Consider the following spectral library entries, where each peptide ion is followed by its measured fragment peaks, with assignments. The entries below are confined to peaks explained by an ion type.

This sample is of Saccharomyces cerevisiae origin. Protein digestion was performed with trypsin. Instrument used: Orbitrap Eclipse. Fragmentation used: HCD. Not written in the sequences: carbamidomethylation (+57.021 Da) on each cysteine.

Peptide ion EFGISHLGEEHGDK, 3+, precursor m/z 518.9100
(201.123 5) [internal-IS];
(225.097 31) [internal-SH];
(249.123 31) [a2];
(259.107 22) [b2-H2O];
(319.161 12) [y3];
(338.181 13) [internal-ISH];
(386.168 6) [y7^2];
(395.201 10) [internal-GISH];
(426.873 22) [y12^3];
(442.706 5) [y8^2];
(456.220 11) [y4];
(475.897 13) [y13^3];
(511.237 27) [y9^2];
(512.906 37) [precursor-H2O^3];
(545.748 13) [y10-H2O^2];
(554.754 100) [y10^2];
(585.260 10) [y5];
(611.295 9) [y11^2];
(630.800 12) [y12-H2O^2];
(639.806 99) [y12^2];
(653.303 6) [b6-H2O];
(695.806 7) [b13-H2O^2];
(696.299 5) [y6-H2O];
(704.813 6) [b13^2];
(713.343 10) [y13^2];
(766.381 5) [b7-H2O];
(771.325 51) [y7];
(823.400 8) [b8-H2O];
(866.404 7) [y8-H2O];
(884.409 42) [y8];
(952.445 5) [b9-H2O];
(1021.463 5) [y9];
(1108.510 6) [y10]
ID confidence: 0.99

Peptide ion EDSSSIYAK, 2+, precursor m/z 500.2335
(381.211 100) [y3];
(581.324 82) [y5];
(668.358 56) [y6];
(755.393 59) [y7]
ID confidence: 0.99

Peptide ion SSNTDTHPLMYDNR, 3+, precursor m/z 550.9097
(157.060 3) [b2-H2O];
(175.071 13) [b2];
(175.118 4) [y1];
(216.099 4) [internal-NT];
(239.113 12) [internal-TH];
(289.161 34) [y2];
(404.187 5) [y3];
(454.719 15) [y7^2];
(567.251 13) [y4];
(573.772 13) [y9^2];
(622.277 34) [y10-H2O^2];
(631.283 9) [y10^2];
(681.807 26) [y11^2];
(698.291 28) [y5];
(729.819 9) [y12-H2O^2];
(730.316 15) [y12-NH3^2];
(738.829 29) [y12^2];
(773.833 5) [y13-NH3^2];
(774.334 6) [y13-NH3^2 M+1];
(782.342 7) [y13^2];
(891.400 6) [y7-NH3];
(908.426 100) [y7]
ID confidence: 0.99

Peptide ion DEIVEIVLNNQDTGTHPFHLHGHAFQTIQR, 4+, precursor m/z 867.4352
(185.164 17) [internal-IV-CO];
(213.159 17) [internal-IV];
(217.081 20) [a2];
(229.118 18) [internal-VE];
(243.132 16) [internal-EI];
(245.076 100) [b2];
(330.162 9) [a3];
(342.201 36) [internal-EIV];
(358.160 88) [b3];
(457.228 36) [b4];
(586.271 40) [b5];
(699.354 23) [b6];
(776.709 13) [y20^3];
(798.416 12) [b7];
(814.721 10) [y21^3];
(844.941 40) [y14^2];
(845.438 49) [y14^2 M+1];
(852.747 48) [y22^3];
(863.459 13) [y7];
(890.438 60) [y23^3];
(923.461 50) [y24^3];
(961.148 23) [y25^3];
(961.490 45) [y25^3 M+1];
(992.508 16) [y17^2];
(1004.173 26) [y26^3];
(1043.022 38) [y18^2];
(1057.557 15) [y9];
(1100.547 31) [y19^2];
(1101.041 53) [y19^2 M+1];
(1164.577 16) [y20^2];
(1194.609 17) [y10];
(1278.613 25) [y22^2];
(1335.145 21) [y23^2]
ID confidence: 0.99